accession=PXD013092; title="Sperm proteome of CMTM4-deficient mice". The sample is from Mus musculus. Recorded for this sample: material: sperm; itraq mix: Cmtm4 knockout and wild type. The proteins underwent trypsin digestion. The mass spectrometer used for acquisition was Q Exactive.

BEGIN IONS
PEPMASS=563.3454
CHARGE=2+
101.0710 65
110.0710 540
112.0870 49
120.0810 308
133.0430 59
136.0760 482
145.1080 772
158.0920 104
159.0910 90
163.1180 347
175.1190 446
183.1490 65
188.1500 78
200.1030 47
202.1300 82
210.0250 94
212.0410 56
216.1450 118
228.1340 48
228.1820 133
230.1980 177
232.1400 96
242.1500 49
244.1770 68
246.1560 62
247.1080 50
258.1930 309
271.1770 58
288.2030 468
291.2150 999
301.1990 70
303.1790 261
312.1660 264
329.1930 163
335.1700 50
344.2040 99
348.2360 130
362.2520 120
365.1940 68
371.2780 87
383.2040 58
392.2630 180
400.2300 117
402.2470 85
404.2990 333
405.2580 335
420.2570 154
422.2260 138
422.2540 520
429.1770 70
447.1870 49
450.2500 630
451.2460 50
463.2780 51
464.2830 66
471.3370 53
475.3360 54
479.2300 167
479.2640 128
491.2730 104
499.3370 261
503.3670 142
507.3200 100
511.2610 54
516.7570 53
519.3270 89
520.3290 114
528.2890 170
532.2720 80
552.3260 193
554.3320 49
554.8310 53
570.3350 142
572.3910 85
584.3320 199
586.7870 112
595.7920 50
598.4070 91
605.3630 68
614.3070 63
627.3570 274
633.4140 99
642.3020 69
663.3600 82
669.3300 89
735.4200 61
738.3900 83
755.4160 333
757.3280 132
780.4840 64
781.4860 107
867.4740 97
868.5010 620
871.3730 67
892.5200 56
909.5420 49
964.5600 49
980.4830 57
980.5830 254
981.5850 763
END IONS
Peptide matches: {"(itraq4)-LLQVQAPGR": "almost certain, 99%"}
Mods: an iTRAQ 4-plex tag on the N-terminus
Molecular formula: C47[13C]3H88N15[15N]O13
Calculated mass: 1124.6788 Da
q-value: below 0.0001
Order not fixed by the main ion series: none
Marked peaks:
m/z 145.1080: intact tag
m/z 868.5010: y8
m/z 175.1190: y1
m/z 755.4160: y7
m/z 258.1930: b1
m/z 627.3570: y6
m/z 312.1660: y3-17
m/z 499.3370: b3
m/z 230.1980: a1
m/z 528.2890: y5
m/z 329.1930: y3
m/z 400.2300: y4
m/z 158.0920: y1-17
m/z 232.1400: y2
m/z 598.4070: b4
m/z 371.2780: b2
m/z 738.3900: y7-17
m/z 101.0710: imm(Q)
m/z 383.2040: y4-17
m/z 511.2610: y5-17
m/z 471.3370: a3
m/z 554.8310: p-17^2+
m/z 112.0870: imm(R-17)